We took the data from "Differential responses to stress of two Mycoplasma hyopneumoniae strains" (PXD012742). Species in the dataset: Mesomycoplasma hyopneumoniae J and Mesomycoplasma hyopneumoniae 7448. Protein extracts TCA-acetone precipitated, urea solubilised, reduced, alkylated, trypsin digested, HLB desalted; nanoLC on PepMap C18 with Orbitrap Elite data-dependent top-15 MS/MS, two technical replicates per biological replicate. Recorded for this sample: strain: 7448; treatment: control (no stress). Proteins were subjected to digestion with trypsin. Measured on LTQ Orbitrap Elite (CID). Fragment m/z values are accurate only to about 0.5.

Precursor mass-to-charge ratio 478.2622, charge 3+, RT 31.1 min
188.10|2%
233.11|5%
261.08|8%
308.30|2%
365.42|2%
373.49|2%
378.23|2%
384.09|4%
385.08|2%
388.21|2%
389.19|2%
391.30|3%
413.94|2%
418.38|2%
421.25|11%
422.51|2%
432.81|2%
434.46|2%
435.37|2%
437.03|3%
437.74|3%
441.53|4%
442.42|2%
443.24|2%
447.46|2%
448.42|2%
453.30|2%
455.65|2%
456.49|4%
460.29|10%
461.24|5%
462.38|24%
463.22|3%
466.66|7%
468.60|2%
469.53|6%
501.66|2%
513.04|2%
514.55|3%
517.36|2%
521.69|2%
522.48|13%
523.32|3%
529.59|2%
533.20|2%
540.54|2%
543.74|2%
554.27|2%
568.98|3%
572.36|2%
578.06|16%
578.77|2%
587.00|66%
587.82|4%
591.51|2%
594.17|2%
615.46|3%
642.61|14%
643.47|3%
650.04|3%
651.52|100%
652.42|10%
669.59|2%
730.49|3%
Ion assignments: y5 (615.46), y6 (730.49), y7²⁺ (422.51), y9²⁺ (522.48), y10²⁺ (587.00), y11²⁺ (651.52), b2 (261.08), y10-H2O²⁺ (578.06), y11-H2O²⁺ (642.61), a2 (233.11)
Peptide: MEESLLDNIIKK [99%]
PTMs: none
Formula: C62H109N15O21S
Calculated mass: 1431.7643 Da
Mass error: +0.3 ppm
Explained intensity: 56%
Bonds covered: 6 of 11
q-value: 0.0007
From protein: ATP F0F1 synthase subunit alpha (FEF30_02985, A0ABD4SWP4)
Residues: 494-505
Protein's organism: Mesomycoplasma hyopneumoniae
Measured neutral mass: 1431.765 Da